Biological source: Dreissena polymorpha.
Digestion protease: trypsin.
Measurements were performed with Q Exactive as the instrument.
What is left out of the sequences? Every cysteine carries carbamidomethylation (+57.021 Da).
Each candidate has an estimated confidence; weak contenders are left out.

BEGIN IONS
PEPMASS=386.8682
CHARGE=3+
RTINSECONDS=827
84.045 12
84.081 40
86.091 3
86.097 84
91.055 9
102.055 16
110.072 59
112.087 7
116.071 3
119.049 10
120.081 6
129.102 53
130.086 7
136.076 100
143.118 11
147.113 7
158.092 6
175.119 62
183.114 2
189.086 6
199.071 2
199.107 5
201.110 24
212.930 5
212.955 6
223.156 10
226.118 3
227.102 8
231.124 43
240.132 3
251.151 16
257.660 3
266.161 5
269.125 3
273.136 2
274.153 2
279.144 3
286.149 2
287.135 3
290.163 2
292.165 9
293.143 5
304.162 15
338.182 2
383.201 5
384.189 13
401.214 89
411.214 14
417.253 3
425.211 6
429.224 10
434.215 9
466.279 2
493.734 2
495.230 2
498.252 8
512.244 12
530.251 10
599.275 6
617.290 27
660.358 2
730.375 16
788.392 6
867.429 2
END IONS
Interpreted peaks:
mz,ion
175.119,y1
304.162,y2
401.214,y3
201.110,y3^2
617.290,y5
730.375,y6
867.429,y7
434.215,y7^2
292.165,b2
429.224,b3
158.092,y1-17
286.149,y2-18
287.135,y2-17
383.201,y3-18
384.189,y3-17
512.244,y4-18
599.275,y5-18
425.211,y7-18^2
274.153,b2-18
411.214,b3-18
199.107,internal EP-28
223.156,internal HL-28
227.102,internal EP
251.151,internal HL
266.161,internal KH
338.182,internal HLS
466.279,internal KHLS
84.045,Imm-E-18
84.081,Imm-K-17
86.097,Imm-L/I
102.055,Imm-E
110.072,Imm-H
112.087,Imm-R-17
136.076,Imm-Y
Best candidate: YKHLSEPER [0.98]
PTMs: none
Chemical formula: C51H79N15O16
Monoisotopic mass: 1157.5829 Da
Precursor error: -0.1 ppm
Intensity explained: 75%
Cleavages seen: 6 of 8
From protein: 26S proteasome non-ATPase regulatory subunit 1/RPN2 N-terminal domain-containing protein (DPMN_138149, A0A9D4G390)
Species: Dreissena polymorpha
Neutral mass: 1157.583 Da
Order not shown by the fragments: Y1-K2, S5-E6